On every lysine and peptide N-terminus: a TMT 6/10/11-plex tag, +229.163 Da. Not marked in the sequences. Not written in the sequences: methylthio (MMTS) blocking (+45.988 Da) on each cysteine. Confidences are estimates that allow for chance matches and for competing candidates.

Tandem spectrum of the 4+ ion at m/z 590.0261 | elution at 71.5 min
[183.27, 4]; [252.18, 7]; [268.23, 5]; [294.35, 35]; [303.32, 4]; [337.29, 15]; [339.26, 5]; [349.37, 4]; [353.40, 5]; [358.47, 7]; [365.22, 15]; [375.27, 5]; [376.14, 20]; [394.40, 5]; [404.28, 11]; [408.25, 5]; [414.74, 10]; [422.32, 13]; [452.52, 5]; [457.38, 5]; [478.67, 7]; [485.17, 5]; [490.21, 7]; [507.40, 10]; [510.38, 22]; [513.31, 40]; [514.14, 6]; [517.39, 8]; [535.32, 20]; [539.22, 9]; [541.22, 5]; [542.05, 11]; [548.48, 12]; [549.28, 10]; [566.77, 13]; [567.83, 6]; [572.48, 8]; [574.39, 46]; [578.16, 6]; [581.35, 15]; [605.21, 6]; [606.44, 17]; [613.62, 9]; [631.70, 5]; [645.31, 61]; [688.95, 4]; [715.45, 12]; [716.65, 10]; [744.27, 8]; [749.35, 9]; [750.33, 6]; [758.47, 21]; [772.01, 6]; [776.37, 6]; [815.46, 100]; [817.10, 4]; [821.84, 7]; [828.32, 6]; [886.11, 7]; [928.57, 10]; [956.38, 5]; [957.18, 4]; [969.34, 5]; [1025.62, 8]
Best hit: CESCAPGYEGNPIQPGGK
Estimated confidence: 99%
PTMs: only the fixed ones; Monoisotopic mass: 2356.0726 Da; Error: +1.2 ppm; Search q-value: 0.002; From protein: Basement membrane-specific heparan sulfate proteoglycan core protein (HSPG2, P98160); Position in protein: 851-868; Protein's organism: Homo sapiens
Marked peaks: 815.46 = b_5+, 294.35 = y_4++, 376.14 = y_1+, 566.77 = b_8++, 715.45 = y_5+, 414.74 = y_6++, 613.62 = y_10++, 744.27 = b_4+, 821.84 = b_13++, 886.11 = b_14++, 772.01 = y_13++, 969.34 = b_7+

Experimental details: The sample was taken from Homo sapiens. For digestion, trypsin was used. Peptides were fragmented with CID and the spectra were recorded on Orbitrap Fusion Lumos. Expect fragment mass errors of up to 0.5 m/z.